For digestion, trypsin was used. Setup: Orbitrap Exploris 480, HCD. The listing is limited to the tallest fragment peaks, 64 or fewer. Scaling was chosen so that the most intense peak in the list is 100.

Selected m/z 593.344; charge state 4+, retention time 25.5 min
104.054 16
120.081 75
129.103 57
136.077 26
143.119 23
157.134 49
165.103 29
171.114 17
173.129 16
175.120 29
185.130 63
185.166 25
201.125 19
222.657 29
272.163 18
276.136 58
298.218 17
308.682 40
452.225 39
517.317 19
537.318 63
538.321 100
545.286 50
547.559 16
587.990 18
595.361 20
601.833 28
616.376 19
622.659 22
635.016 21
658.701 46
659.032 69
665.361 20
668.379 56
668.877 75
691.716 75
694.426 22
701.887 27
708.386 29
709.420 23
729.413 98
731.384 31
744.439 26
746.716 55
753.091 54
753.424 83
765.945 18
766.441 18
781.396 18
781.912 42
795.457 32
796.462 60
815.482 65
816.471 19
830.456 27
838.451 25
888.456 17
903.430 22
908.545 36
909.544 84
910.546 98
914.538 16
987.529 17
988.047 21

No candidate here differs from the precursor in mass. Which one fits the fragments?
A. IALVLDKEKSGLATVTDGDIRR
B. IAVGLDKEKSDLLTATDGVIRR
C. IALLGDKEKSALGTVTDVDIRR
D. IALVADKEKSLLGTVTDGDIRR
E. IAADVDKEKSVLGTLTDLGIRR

D, IALVADKEKSLLGTVTDGDIRR. Totals of matched b and y ions: 11 for A, 6 for B, 11 for C, 17 for D and 5 for E.

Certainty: 99%
Ions assigned: 157.134 = a2 | 175.120 = y1 | 185.130 = b2 | 222.657 = y3++ | 272.163 = LGT internal | 298.218 = b3 | 308.682 = y5++ | 545.286 = y10++ | 601.833 = y11++ | 635.016 = y17+++ | 658.701 = y18+++ | 659.032 = y18+++ 13C | 691.716 = y19+++ | 694.426 = b7-NH3 | 701.887 = y13++ | 729.413 = y20+++ | 731.384 = y6 | 753.091 = y21+++ | 753.424 = y21+++ 13C | 765.945 = y14++ | 766.441 = y14++ 13C | 830.456 = y15++ | 987.529 = y18++